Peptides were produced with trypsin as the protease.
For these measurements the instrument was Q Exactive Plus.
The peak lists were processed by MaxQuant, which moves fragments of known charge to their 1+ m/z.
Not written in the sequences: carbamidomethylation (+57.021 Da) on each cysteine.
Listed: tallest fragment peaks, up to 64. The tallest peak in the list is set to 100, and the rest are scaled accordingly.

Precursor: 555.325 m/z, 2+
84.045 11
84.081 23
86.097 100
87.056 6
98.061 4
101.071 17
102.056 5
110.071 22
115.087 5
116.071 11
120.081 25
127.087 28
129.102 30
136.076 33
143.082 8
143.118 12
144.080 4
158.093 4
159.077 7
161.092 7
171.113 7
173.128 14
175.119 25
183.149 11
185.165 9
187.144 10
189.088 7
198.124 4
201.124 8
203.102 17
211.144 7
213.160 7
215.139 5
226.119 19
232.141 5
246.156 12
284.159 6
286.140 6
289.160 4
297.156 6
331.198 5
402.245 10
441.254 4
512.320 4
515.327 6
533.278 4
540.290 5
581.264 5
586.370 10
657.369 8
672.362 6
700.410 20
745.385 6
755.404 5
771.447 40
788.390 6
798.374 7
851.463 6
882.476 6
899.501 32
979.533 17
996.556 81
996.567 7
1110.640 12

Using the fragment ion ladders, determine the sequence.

The neutral mass calculated from the precursor m/z 555.325 and charge 2+ is 1108.635 Da.

y ions read from the C-terminal end; the starting point is water plus a proton (19.018):
y1 175.119: +156.101 = R
y2 289.160: +114.041 = N
y3 402.245: +113.085 = L/I
y4 515.327: +113.082 = L/I
y5 586.370: +71.043 = A
y6 700.410: +114.040 = N
y7 771.447: +71.037 = A
y8 899.501: +128.054 = Q
y9 996.556: +97.055 = P
Remaining mass between the last y ion and MH+: 113.09 = L/I

So the match is LPQANAIINR, and its mass works out to 1108.635 Da. Note that the steps do not separate L from I.

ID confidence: firm, 99%
Identified fragments: 84.045 imm Q-17; 86.097 imm L/I; 87.056 imm N; 101.071 imm Q; 158.093 y1-17; 175.119 y1; 183.149 a2; 198.124 int. PQ-28; 211.144 b2; 226.119 int. PQ; 289.160 y2; 297.156 int. PQA; 402.245 y3; 515.327 y4; 586.370 y5; 700.410 y6; 771.447 y7; 882.476 y8-17; 899.501 y8; 979.533 y9-17; 996.556 y9